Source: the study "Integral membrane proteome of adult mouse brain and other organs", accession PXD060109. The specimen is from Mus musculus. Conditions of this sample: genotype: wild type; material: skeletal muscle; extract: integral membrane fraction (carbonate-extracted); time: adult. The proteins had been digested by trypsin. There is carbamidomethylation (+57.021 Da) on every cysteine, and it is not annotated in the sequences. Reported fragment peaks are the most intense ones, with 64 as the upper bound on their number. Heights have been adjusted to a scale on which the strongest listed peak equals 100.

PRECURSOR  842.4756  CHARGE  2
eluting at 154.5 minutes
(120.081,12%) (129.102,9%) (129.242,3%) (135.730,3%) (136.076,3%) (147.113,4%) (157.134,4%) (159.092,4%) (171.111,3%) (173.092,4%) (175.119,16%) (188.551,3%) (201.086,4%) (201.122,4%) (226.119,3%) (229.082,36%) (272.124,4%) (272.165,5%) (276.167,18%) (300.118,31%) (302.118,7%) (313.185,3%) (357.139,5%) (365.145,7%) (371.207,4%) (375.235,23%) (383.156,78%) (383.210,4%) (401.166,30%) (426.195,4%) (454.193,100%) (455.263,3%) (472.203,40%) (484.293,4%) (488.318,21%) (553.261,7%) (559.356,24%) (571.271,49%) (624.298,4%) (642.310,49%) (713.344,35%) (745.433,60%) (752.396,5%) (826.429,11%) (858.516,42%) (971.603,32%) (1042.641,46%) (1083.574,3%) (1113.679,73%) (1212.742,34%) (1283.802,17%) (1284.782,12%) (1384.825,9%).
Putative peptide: [Formyl]-EAATAVAALLWALVTR 90%
Calculated monoisotopic mass: 1682.9356 Da; Error: +0.6 ppm; Bonds covered: 14 of 15; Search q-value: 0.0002; Species: Mus musculus; Measured neutral mass: 1682.937 Da; Residues the ladder does not order: E1-A2
Labelled peaks: y1 at 175.119, y2 at 276.167, y3 at 375.235, y4 at 488.318, y5 at 559.356, y6 at 745.433, y7 at 858.516, y8 at 971.603, y9 at 1042.641, y10 at 1113.679, y11 at 1212.742, y13 at 1384.825, b2 at 229.082, b3 at 300.118, b4 at 401.166, b5 at 472.203, b6 at 571.271, b7 at 642.310, b8 at 713.344, b9 at 826.429, b4-H2O at 383.156, b5-H2O at 454.193, b6-H2O at 553.261, b7-H2O at 624.298, a2 at 201.086, a3 at 272.124, internal AV at 171.111, internal AT at 173.092, internal VT at 201.122, internal AVAA at 313.185, internal LWA at 371.207, internal ALLW at 484.293, W immonium at 159.092